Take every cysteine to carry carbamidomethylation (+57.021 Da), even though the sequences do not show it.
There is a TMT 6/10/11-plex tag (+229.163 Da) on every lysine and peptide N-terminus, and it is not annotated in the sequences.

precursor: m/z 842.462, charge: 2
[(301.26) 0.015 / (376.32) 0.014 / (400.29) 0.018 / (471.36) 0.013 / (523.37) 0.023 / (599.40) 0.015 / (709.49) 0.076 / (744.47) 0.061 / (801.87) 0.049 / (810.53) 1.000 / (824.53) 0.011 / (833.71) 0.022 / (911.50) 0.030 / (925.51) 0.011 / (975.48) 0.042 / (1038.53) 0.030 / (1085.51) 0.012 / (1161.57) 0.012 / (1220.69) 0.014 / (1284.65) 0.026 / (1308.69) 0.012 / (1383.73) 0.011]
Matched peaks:
| m/z | ion |
|---|---|
| 301.26 | b1 |
| 376.32 | y1 |
| 400.29 | b2 |
| 471.36 | b3 |
| 523.37 | y2 |
| 599.40 | b4 |
| 709.49 | y4 |
| 833.71 | parent-18^2 |
| 975.48 | b7 |
| 1161.57 | b9 |
| 1284.65 | y9 |
| 1308.69 | b10 |
Top candidate: AVAQNM[Oxidation]DSVFK
Estimated confidence: very high, 99%
PTMs: oxidation on M6; Explained intensity: 19%; Bond coverage: 7 of 10; From protein: Rho GTPase-activating protein 4 (ARHGAP4, P98171); Protein positions: 870-880; Species: Homo sapiens; Neutral mass: 1682.909 Da; Order not shown by the fragments: N5-D7, S8-V9

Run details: Taxon: Homo sapiens. Recorded for this sample: run type: fraction series; strain: Jurkat; material: cells; health: T-cell acute lymphoblastic leukemia cell line; time: 4 hours; tmt channels: vehicle (DMSO) x3, ALV1 1 µM, ALV2 1 µM; fraction: 7. Enzyme used for proteolysis: trypsin. The instrument in this experiment was Orbitrap Fusion Lumos; ions were fragmented by CID. Fragment tolerance: 0.5 m/z.